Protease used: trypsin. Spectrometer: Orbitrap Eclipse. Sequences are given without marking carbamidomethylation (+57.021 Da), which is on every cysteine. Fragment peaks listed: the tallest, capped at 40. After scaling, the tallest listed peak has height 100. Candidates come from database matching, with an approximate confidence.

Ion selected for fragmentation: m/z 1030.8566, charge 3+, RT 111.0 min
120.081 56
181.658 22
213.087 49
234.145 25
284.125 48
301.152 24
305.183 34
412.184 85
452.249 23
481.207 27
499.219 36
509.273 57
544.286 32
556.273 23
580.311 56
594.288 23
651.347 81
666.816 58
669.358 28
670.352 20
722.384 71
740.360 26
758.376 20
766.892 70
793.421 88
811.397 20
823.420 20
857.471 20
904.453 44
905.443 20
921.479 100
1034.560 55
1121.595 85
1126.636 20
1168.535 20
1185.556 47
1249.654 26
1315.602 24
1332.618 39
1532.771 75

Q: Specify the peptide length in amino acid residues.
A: 32 residues long.

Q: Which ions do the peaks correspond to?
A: 234.145 = y2 +SK, 305.183 = y3 +A, 452.249 = y4 +F, 509.273 = y5 +G, 580.311 = y6 +A, 651.347 = y7 +A, 722.384 = y8 +A, 793.421 = y9 +A, 921.479 = y10 +Q, 1034.560 = y11 +I, 1121.595 = y12 +S, 1249.654 = y13 +Q, 1532.771 = y16 +PDA, 766.892 = y16++, 556.273 = b6, 669.358 = b7 +L, 1185.556 = b13, 1332.618 = b14 +F, 904.453 = y10-NH3, 758.376 = y16-NH3++, 1168.535 = b13-NH3, 1315.602 = b14-NH3, 213.087 = internal PD, 284.125 = internal PDA, 412.184 = internal PDAQ, 499.219 = internal PDAQS, 120.081 = F immonium

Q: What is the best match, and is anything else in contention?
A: GLGEAQLGNSSGNFLLPDAQSIQAAAAGFASK (99%)

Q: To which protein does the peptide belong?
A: Phosphate-binding protein PstS 1 (pstS1, P9WGU1), residues 260 to 291.

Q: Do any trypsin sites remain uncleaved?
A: The peptide contains none.